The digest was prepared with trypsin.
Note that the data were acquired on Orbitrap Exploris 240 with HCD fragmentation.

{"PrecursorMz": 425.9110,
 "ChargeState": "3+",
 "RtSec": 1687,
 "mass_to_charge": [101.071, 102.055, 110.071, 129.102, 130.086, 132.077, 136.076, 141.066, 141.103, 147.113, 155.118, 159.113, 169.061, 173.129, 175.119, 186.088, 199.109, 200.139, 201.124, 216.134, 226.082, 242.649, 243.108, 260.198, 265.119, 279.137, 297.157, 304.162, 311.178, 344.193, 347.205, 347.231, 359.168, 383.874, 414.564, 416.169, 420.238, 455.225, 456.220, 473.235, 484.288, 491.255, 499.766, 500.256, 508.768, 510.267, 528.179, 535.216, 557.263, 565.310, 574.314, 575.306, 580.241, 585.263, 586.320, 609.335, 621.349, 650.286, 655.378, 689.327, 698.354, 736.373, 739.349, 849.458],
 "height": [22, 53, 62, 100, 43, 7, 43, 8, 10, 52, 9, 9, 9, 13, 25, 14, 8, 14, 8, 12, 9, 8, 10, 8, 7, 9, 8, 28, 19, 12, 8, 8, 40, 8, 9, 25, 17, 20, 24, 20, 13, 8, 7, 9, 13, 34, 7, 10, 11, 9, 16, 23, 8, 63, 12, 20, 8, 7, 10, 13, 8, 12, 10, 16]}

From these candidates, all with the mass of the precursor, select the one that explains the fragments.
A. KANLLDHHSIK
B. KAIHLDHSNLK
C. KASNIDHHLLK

The answer is A, KANLLDHHSIK. b and y ions with a match: 14 for A, 6 for B and 6 for C.

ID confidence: 99%
Peaks accounted for:
129.102 → y1-H2O
110.071 → imm. H
147.113 → y1
130.086 → y1-NH3
311.178 → y5²⁺
420.238 → p-NH3³⁺
574.314 → y10²⁺
849.458 → y7
200.139 → b2
484.288 → y4
508.768 → b9²⁺
736.373 → y6
655.378 → b6
500.256 → b9-NH3²⁺
565.310 → b10²⁺
297.157 → b3-NH3
260.198 → y2
347.231 → y3
242.649 → y4²⁺
621.349 → y5
499.766 → b9-H2O²⁺